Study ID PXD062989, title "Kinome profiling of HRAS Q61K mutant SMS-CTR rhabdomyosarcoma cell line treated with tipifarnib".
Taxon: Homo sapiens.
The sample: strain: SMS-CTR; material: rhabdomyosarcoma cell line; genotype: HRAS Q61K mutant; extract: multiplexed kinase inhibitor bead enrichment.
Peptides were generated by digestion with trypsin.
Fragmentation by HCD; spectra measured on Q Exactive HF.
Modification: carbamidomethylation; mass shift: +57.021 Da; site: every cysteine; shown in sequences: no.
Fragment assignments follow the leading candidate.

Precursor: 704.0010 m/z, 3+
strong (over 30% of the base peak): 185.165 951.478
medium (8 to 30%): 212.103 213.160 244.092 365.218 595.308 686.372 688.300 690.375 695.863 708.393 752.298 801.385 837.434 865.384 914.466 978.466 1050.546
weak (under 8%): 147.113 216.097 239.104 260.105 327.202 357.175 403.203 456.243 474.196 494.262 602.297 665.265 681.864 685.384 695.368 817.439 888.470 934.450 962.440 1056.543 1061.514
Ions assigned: 403.203: y3 +NNR | 665.265: y5 +M[+15.9949]D | 752.298: y6 +S | 865.384: y7 +L | 978.466: y8 +I | 260.105: b2 +MQ | 602.297: b5 +TQI | 688.300: y6-CH4SO | 801.385: y7-CH4SO | 914.466: y8-CH4SO
Peptide call: MQTQISETNVILSM[+15.9949]DNNR (confidence 90%)
Modifications: oxidation on M14
Calculated mass: 2108.9831 Da
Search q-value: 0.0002
Protein: Keratin, type II cytoskeletal 1 (KRT1, P04264)
Neutral mass: 2108.981 Da
Stretches of unproven order: M1-Q2, T3-I5, S6-V10, M14-D15, N16-R18